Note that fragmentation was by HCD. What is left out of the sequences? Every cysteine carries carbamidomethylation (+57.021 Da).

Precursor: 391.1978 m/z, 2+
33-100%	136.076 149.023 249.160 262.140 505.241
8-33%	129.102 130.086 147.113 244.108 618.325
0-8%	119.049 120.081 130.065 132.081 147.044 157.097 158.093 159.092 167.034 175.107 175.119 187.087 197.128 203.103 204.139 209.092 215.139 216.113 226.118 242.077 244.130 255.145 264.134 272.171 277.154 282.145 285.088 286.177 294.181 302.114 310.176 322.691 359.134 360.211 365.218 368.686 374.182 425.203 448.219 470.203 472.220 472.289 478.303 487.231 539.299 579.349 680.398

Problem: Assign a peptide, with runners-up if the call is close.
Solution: YIGWDK (prob. 99%)

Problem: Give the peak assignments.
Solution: y1-H2O (129.102), y1-NH3 (130.086), imm(Y) (136.076), y1 (147.113), imm(W) (159.092), int GW-CO (216.113), int GW (244.108), y2-H2O (244.130), a2 (249.160), y2 (262.140), b2 (277.154), int WD (302.114), int GWD (359.134), y3 (448.219), int IGWD (472.220), y4-H2O (487.231), y4 (505.241), y5 (618.325)
Likely interfering peptide: TTTLAFK/2 at m/z 391.23, with b2 (203.103), y2 (294.181), y3 (365.218), y4 (478.303), y5 (579.349), y6 (680.398)